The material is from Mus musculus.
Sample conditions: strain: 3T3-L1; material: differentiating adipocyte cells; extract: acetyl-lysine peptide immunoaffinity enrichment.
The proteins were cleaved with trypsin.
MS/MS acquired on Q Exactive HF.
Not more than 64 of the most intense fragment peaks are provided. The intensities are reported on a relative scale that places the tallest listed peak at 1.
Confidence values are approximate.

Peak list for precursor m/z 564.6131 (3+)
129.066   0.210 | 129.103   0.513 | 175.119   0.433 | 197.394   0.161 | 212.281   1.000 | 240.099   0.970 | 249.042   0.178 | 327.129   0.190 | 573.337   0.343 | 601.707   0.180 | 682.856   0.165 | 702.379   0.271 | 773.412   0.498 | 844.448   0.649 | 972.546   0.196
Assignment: [Acetyl]-SQAEFDKAAEEVK[Acetyl]R, probability 80%; SQAEFDK[Acetyl]AAEEVK[Acetyl]R, probability 5%
The peaks do not settle the modification site.
Organism: Mus musculus | Observed mass: 1690.817 Da
Fragment ions, taking the likeliest candidate: 175.119: y(1) | 240.099: b(2)-H2O | 573.337: y(4) | 702.379: y(5) | 773.412: y(6) | 844.448: y(7) | 972.546: y(8)